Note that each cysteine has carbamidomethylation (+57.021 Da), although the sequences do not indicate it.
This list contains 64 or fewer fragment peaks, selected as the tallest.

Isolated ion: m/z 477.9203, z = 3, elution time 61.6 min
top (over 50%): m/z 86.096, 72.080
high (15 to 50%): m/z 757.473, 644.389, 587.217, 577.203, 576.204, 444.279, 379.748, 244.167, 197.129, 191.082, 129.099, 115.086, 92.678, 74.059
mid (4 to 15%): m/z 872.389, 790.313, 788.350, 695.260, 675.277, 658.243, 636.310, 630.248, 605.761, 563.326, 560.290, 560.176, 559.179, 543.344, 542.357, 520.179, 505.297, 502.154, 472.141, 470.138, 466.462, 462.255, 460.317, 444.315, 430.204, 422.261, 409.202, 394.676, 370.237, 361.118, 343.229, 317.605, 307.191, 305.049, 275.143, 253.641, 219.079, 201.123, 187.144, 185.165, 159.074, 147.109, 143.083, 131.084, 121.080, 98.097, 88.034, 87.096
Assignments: y1 = 147.109 | y1(2+) = 74.059 | y2 = 244.167 | y3 = 343.229 | y4 = 444.279 | y5 = 543.344 | y6 = 644.389 | y7 = 757.473 | b2 = 159.074 | b6 = 576.204 | b7 = 675.277 | b8 = 788.350 | y1-18 = 129.099 | y7-18(2+) = 370.237 | y10-18(2+) = 505.297 | b5-17 = 502.154 | b6-17 = 559.179 | b7-17 = 658.243 | b9-17 = 872.389 | a2 = 131.084 | int. SM-28 = 191.082 | int. TV = 201.123 | int. SM = 219.079 | imm(V) = 72.080 | imm(L/I) = 86.096
Rank 1: ASMDNGVLTVTVPK
Assignment confidence: secure
Alternative assignments: none
PTMs: none
Molecular formula: C61H106N16O21S
Error: -3.4 ppm
Intensity explained: 53%
Bond coverage: 9 of 13
Protein match: SHSP domain-containing protein (L484_006026, W9QE87)
Measured neutral mass: 1430.739 Da

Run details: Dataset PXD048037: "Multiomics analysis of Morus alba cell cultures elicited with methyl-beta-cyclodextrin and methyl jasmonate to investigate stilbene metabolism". In terms of species, the sample is from Morus alba. enzyme=trypsin. Acquired on 6550 iFunnel Q-TOF LC/MS with CID.